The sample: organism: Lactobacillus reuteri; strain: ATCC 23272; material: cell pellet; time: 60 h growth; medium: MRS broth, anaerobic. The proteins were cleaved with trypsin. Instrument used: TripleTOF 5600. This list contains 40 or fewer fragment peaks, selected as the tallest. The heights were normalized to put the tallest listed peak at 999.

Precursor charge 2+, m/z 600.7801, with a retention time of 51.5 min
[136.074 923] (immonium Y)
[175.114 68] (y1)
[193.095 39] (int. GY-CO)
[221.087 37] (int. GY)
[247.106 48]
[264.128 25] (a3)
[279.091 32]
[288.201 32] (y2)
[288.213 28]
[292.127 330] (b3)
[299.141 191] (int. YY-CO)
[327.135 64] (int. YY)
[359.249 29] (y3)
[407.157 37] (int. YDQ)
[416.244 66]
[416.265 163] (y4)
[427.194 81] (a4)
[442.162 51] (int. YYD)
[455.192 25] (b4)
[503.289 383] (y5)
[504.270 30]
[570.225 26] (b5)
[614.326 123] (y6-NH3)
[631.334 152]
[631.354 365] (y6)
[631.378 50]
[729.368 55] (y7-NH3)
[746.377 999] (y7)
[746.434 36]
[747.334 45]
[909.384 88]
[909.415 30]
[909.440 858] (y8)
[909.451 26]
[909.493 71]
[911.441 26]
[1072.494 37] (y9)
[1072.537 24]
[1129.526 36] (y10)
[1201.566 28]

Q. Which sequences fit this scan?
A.
1) AGYYDQSGALR (99%)